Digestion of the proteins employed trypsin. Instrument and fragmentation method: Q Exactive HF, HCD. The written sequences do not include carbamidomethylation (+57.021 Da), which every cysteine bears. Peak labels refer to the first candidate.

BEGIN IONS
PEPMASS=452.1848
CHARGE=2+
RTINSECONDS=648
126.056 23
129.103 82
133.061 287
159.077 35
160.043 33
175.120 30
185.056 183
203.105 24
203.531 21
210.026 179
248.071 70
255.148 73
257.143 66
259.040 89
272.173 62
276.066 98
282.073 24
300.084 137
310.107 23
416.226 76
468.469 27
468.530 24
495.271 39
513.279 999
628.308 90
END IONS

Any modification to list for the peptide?
None.

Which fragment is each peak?
175.12 -> y1, 272.17 -> y2, 416.23 -> y4, 513.28 -> y5, 257.14 -> y5^2, 628.31 -> y6, 276.07 -> b2, 255.15 -> y2-NH3, 495.27 -> y5-H2O, 248.07 -> a2

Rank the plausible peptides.
DCDPGSPR
P(correct): 99%
Lower-ranked matches: none in contention

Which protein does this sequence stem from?
Vigilin (HDLBP, Q00341), residues 939 to 946.

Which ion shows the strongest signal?
m/z 513.279: y5, the last 5 residues (PGSPR), charge 1+.